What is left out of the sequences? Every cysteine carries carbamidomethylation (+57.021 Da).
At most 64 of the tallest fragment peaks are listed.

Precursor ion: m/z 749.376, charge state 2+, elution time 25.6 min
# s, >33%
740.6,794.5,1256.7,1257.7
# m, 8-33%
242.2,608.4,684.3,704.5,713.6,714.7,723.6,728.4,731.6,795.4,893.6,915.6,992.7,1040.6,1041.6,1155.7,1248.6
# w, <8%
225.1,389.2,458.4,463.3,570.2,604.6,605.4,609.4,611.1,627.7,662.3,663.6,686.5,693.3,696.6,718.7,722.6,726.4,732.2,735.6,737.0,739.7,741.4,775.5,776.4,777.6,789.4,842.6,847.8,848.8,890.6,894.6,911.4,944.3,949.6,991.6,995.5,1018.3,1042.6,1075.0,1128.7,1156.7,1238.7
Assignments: y6 (608.4), y7 +D (723.6), y8 +A (794.5), y9 +V (893.6), y10 +F (1040.6), y11 +D (1155.7), y12 +T (1256.7), b2 +IQ (242.2), b4 +TD (458.4), b5 +F (605.4), b6 +V (704.5), b7 +A (775.5), b8 +D (890.6), b9 +T (991.6), y12-H2O (1238.7), b2-NH3 (225.1), b6-H2O (686.5), prec-H2O 2+ (740.6), y6 iso1 (609.4), y8 iso1 (795.4), y9 iso1 (894.6), y11 iso1 (1156.7), y12 iso1 (1257.7)
Best hit: IQTDFVADTTTGTK, 99%
Chemical formula: C64H104N16O25 | Calculated mass: 1496.7359 Da | Bonds covered: 8 of 13 | Protein match: Uncharacterized protein (B2M23_00660, A0AAC9QR19) | Protein's organism: Eubacterium limosum | Observed mass: 1496.737 Da | Stretches of unproven order: I1-Q2, T10-K14

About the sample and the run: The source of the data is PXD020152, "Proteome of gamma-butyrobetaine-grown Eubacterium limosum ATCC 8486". Origin (species): Eubacterium limosum. Experimental condition: strain: ATCC 8486; genome: CP019962.1; material: cells; treatment: gamma-butyrobetaine as growth substrate; dose: 50 mM; medium: defined anaerobic low salt medium. Peptides were generated by digestion with trypsin. The measurements were made on Orbitrap Fusion. Fragment tolerance: 0.5 m/z.